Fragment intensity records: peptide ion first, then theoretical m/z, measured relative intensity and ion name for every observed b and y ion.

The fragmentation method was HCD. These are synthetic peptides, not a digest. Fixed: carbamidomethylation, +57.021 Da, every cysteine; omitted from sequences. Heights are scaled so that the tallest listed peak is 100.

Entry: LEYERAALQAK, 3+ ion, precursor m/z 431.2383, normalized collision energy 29
147.113  15 [y1],
218.150  12 [y2],
243.134  16 [b2],
443.759  7 [y8 2+],
459.293  2 [y4],
525.291  100 [y9 2+],
589.812  77 [y10 2+],
601.367  3 [y6],
833.415  15 [b7]

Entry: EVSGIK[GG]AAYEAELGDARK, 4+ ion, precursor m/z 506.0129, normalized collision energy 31
147.113  28 [y1],
229.118  22 [b2],
273.653  8 [y5 2+],
330.195  17 [y6 2+],
374.251  45 [y3],
384.528  8 [y10 3+],
394.717  9 [y7 2+],
430.235  34 [y8 2+],
486.256  20 [b5],
489.278  16 [y4],
494.757  49 [y9 2+],
512.599  11 [y13 3+],
546.299  92 [y5],
550.293  11 [y14 3+],
569.300  15 [y15 3+],
576.288  100 [y10 2+],
598.311  27 [y16 3+],
611.807  55 [y11 2+],
647.325  57 [y12 2+],
659.383  66 [y6],
768.394  17 [y13 2+],
788.426  40 [y7],
859.463  58 [y8],
988.506  18 [y9]

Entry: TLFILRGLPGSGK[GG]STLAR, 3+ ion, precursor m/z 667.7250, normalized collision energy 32
175.119  7 [y1],
215.139  28 [b2],
246.156  3 [y2],
359.240  2 [y3],
362.207  8 [b3],
395.233  4 [y6 2+],
423.743  2 [y7 2+],
460.288  6 [y4],
467.259  3 [y8 2+],
475.292  1 [b4],
544.296  27 [y10 2+],
547.320  23 [y5],
707.400  5 [y13 2+],
763.942  16 [y14 2+],
789.458  5 [y6],
801.498  6 [b7],
820.484  27 [y15 2+],
846.479  9 [y7],
894.018  100 [y16 2+],
914.582  20 [b8],
933.511  5 [y8],
950.560  3 [y17 2+],
990.533  9 [y9],
1068.656  2 [b10],
1087.585  14 [y10],
1155.688  2 [b11],
1212.710  2 [b12],
1257.691  2 [y12]

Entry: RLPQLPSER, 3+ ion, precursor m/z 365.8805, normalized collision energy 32
175.119  36 [y1],
244.627  12 [y4 2+],
248.156  1 [b4 2+],
270.192  44 [b2],
304.162  4 [y2],
367.245  6 [b3],
391.194  28 [y3],
488.246  100 [y4],
495.304  76 [b4],
601.330  7 [y5],
608.388  5 [b5]

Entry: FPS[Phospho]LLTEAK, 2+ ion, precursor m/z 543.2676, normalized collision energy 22
147.113  12 [y1],
218.150  37 [y2],
245.128  19 [b2],
347.193  3 [y3],
412.127  6 [b3],
448.240  16 [y4],
469.733  100 [y8 2+],
525.211  10 [b4],
561.324  10 [y5],
638.295  7 [b5],
674.408  6 [y6],
841.407  25 [y7],
868.385  17 [b7],
938.459  11 [y8]

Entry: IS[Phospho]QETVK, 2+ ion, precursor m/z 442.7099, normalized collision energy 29
147.113  66 [y1],
246.181  33 [y2],
281.090  13 [b2],
347.229  59 [y3],
476.271  47 [y4],
604.330  44 [y5],
771.328  100 [y6]

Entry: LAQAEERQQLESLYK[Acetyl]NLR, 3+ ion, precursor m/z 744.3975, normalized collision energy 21
175.119  8 [y1],
185.128  18 [b2],
288.203  4 [y2],
313.187  25 [b3],
368.211  13 [y5 2+],
384.224  12 [b4],
402.246  19 [y3],
424.753  11 [y6 2+],
463.738  2 [b8 2+],
468.269  11 [y7 2+],
513.267  7 [b5],
527.767  43 [b9 2+],
532.790  7 [y8 2+],
572.352  26 [y4],
584.309  46 [b10 2+],
589.332  2 [y9 2+],
648.831  66 [b11 2+],
692.347  43 [b12 2+],
735.415  100 [y5],
748.889  12 [b13 2+],
795.442  10 [y12 2+],
798.410  7 [b7],
830.420  13 [b14 2+],
848.499  23 [y6],
859.963  24 [y13 2+],
915.473  10 [b15 2+],
924.484  43 [y14 2+],
926.469  4 [b8],
935.531  57 [y7],
960.003  78 [y15 2+],
972.495  2 [b16 2+],
1024.032  54 [y16 2+],
1029.037  7 [b17 2+],
1054.528  11 [b9],
1059.551  14 [y17 2+],
1064.573  47 [y8],
1167.612  7 [b10],
1177.658  10 [y9],
1296.654  4 [b11],
1496.770  2 [b13]

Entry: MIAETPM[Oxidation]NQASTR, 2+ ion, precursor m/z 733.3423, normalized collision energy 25
245.132  28 [b2],
316.169  15 [b3],
363.199  4 [y3],
434.236  6 [y4],
445.212  13 [b4],
460.716  28 [y8 2+],
511.240  15 [y9 2+],
546.259  17 [b5],
611.280  17 [y11 2+],
920.425  100 [y8],
1021.473  38 [y9],
1150.516  23 [y10],
1221.553  45 [y11]

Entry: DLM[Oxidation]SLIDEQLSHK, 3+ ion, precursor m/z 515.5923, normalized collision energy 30
147.113  21 [y1],
229.118  44 [b2],
284.172  19 [y2],
371.204  38 [y3],
376.154  26 [b3],
428.712  15 [y7 2+],
463.186  4 [b4],
484.288  21 [y4],
485.254  37 [y8 2+],
541.796  21 [y9 2+],
585.312  58 [y10 2+],
612.346  17 [y5],
658.829  64 [y11 2+],
741.389  22 [y6],
856.416  100 [y7],
969.500  68 [y8],
1082.584  13 [y9],
1169.616  8 [y10]

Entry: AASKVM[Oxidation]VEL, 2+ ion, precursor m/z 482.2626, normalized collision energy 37
132.102  100 [y1],
143.081  79 [b2],
230.114  24 [b3],
261.145  8 [y2],
302.660  13 [b6 2+],
352.194  11 [b7 2+],
358.208  10 [b4],
411.225  4 [y7 2+],
457.277  42 [b5],
507.248  4 [y4],
604.312  95 [b6],
703.381  28 [b7],
734.412  12 [y6],
821.444  10 [y7],
832.423  4 [b8]

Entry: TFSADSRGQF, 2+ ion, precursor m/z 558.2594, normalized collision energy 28
166.086  5 [y1],
249.123  39 [b2],
336.155  7 [b3],
434.201  2 [y8 2+],
475.720  2 [b9 2+],
507.736  3 [y9 2+],
594.299  14 [y5],
709.326  17 [y6],
765.353  1 [b7],
780.363  17 [y7],
867.396  100 [y8],
950.433  2 [b9],
1014.464  2 [y9]

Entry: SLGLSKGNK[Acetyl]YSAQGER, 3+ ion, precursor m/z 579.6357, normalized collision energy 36
175.119  18 [y1],
201.123  48 [b2],
258.145  28 [b3],
304.162  2 [y2],
361.183  25 [y3],
371.229  2 [b4],
464.267  4 [b9 2+],
489.242  23 [y4],
560.279  32 [y5],
640.323  38 [y11 2+],
647.311  100 [y6],
683.839  42 [y12 2+],
740.381  7 [y13 2+],
757.420  5 [b8],
768.892  61 [y14 2+],
810.374  70 [y7],
927.526  7 [b9],
980.480  22 [y8],
1094.522  18 [y9],
1151.544  100 [y10],
1279.639  7 [y11],
1366.671  7 [y12]

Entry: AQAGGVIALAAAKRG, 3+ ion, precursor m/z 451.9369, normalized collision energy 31
200.103  100 [b2],
216.140  1 [y4 2+],
232.140  7 [y2],
251.658  4 [y5 2+],
271.140  14 [b3],
287.177  12 [y6 2+],
343.719  16 [y7 2+],
360.235  9 [y3],
379.238  26 [y8 2+],
431.272  23 [y4],
435.780  53 [y9 2+],
484.251  3 [b6],
485.314  9 [y10 2+],
502.310  52 [y5],
513.825  12 [y11 2+],
542.335  44 [y12 2+],
573.347  94 [y6],
577.854  86 [y13 2+],
597.336  2 [b7],
668.373  2 [b8],
686.431  63 [y7],
757.468  93 [y8],
870.552  43 [y9]